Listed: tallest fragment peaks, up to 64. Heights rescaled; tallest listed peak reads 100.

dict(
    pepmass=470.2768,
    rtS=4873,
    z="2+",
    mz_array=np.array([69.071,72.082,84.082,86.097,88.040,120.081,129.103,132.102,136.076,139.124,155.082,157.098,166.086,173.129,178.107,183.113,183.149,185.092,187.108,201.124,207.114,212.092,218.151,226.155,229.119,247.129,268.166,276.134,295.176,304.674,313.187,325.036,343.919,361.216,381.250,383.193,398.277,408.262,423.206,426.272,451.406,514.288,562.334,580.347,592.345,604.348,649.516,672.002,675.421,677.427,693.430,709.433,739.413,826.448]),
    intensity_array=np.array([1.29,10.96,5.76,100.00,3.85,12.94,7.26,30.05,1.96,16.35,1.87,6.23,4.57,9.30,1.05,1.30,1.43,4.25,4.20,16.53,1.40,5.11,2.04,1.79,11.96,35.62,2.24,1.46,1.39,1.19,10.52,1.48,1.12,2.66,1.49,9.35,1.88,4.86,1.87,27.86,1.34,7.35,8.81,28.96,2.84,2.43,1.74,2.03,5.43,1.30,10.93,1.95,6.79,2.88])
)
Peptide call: SPKIPGIDL, 90%
PTMs: none
Precursor error: -4.9 ppm
Cleavages seen: 6 of 8
Protein match: Probable E3 ubiquitin-protein ligase HERC3 (HERC3, Q15034)
Precursor neutral mass: 938.539 Da
Ions assigned:
84.082,immonium K-NH3
86.097,immonium L/I
88.040,immonium D
132.102,y1+
155.082,internal PG
157.098,a2+
185.092,b2+
226.155,internal PK
229.119,y2-H2O+
247.129,y2+
268.166,internal IPG
295.176,b3-H2O+
313.187,b3+
381.250,internal IPGI
383.193,internal PGID
398.277,a4+
408.262,b4-H2O+
426.272,b4+
514.288,y5+
562.334,b6-H2O+
580.347,b6+
675.421,b7-H2O+
693.430,b7+

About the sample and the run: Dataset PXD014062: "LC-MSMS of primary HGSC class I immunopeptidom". The sample analysed here came from Homo sapiens. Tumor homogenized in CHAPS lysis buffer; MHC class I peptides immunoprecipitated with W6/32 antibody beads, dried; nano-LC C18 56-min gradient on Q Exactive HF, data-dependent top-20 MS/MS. Sample details: material: ovarian tumor tissue; clinical group: high-grade serous ovarian carcinoma; extract: MHC class I immunoprecipitated peptides (W6/32). Undigested sample; no protease applied. MS instrument: Q Exactive HF.